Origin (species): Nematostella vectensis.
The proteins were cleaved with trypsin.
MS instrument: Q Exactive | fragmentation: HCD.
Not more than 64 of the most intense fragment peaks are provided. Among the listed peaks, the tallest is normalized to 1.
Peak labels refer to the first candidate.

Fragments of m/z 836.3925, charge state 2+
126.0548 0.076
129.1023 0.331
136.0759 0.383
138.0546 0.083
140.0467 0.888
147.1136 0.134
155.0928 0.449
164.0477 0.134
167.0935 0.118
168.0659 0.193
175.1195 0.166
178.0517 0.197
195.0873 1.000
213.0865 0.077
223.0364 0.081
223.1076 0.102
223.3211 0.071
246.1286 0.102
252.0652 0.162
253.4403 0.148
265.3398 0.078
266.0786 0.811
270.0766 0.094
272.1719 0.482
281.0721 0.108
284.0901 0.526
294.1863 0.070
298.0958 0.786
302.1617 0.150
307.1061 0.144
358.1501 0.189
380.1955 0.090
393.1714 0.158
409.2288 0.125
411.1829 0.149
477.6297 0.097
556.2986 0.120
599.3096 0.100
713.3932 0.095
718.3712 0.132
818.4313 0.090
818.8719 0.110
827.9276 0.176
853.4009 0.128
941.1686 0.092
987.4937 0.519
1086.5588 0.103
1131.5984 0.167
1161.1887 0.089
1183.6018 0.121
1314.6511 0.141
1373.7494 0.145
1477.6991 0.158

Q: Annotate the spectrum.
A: 175.12 y1 +R, 272.17 y2 +P, 409.23 y3 +H, 556.30 y4 +F, 987.49 y8, 1086.56 y9 +V, 1314.65 y11 +NN, 1477.70 y12 +Y, 195.09 b2 +GH, 358.15 b3 +Y, 167.09 a2, 136.08 immonium Y

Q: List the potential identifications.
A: GHYNNVSC(+57.02)ALFHPR - 99%

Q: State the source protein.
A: Coatomer subunit alpha (NEMVEDRAFT_v1g187173, A7S9A4), residues 249 to 262.

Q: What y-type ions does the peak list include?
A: y1, y2, y3, y4, y8, y9, y11 and y12.